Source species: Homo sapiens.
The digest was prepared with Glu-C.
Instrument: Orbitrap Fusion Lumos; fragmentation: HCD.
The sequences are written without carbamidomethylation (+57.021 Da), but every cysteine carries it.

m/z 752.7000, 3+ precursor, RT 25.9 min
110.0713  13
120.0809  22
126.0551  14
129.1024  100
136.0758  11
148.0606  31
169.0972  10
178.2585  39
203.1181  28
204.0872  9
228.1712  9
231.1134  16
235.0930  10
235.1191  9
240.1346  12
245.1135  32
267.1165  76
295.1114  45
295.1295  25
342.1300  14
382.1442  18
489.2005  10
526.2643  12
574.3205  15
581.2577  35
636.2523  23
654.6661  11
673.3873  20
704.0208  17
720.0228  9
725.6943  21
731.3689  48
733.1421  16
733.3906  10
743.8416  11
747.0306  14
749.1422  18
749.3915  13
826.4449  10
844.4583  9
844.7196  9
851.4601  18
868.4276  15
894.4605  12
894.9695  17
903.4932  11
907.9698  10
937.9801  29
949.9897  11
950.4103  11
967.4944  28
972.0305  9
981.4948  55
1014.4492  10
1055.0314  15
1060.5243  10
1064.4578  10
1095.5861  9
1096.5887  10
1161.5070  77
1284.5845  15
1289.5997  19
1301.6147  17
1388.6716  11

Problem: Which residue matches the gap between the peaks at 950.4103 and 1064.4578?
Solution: The observed gap, 114.0475, agrees with the residue mass of asparagine (N), 114.0429.

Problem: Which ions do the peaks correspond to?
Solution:
148.0606	y1 +E
295.1295	y2 +F
636.2523	y5 +PDE
950.4103	y8 +GEK
1064.4578	y9 +N
1161.5070	y10 +P
581.2577	y10++
1289.5997	y11 +K
1388.6716	y12 +V
894.4605	y16++
937.9801	y17++ +S
654.6661	y18+++ +S
295.1114	b2 +M[Oxidation]F
382.1442	b3 +S
868.4276	b8
967.4944	b9 +V
1095.5861	b10 +K
981.4948	b18++
1055.0314	b19++ +F
231.1134	b2-CH4SO
903.4932	b9-CH4SO
267.1165	a2
731.3689	precursor-CH4SO+++
747.0306	precursor-NH3+++
228.1712	internal-VK
342.1300	internal-PDE
489.2005	internal-PDEF
526.2643	internal-PNGEK
120.0809	imm F
894.9695	y16++ M+1
1096.5887	b10 M+1

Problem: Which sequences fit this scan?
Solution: M[Oxidation]FSSSAKIVKPNGEKPDEFE (confident, 99%)